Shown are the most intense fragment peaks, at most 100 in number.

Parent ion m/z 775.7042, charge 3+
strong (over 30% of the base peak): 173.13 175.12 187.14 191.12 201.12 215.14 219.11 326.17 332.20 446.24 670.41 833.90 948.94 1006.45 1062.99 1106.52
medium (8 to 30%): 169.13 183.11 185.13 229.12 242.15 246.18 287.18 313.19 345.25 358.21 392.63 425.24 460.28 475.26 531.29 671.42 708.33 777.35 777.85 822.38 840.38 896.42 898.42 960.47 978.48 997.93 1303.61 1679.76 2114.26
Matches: {"ISLDTELTMVREDNFDGVDR": "99%"}
Mods: none; Molecular formula: C97H157N27O37S; Error: -2.0 ppm; Intensity explained: 57%; Backbone bonds with an ion: 11 of 19; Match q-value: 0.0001; Source protein: Vacuolar transporter chaperone complex subunit 4 (VTC4, P47075); Residues: 374-393; Measured neutral mass: 2324.091 Da; Residues whose order the peaks leave open: T8-D13, F15-D16, G17-D19
Fragment ions: 446.24 (y4), 201.12 (b2), 173.13 (a2), 948.94 (y16++), 175.12 (y1), 1106.52 (y19++), 187.14 (internal LT-CO), 215.14 (internal LT), 1062.99 (y18++), 833.90 (y14++), 1006.45 (y17++), 822.38 (y7), 777.85 (y13++ iso1), 183.11 (b2-H2O), 898.42 (y15++), 777.35 (y13++), 1303.61 (y11-H2O), 997.93 (y17-NH3++), 708.33 (y6), 229.12 (internal LD)

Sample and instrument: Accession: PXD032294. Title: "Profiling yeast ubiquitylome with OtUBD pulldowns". This sample is of Saccharomyces cerevisiae origin. Proteolysis: trypsin. The peptides were measured on Q Exactive.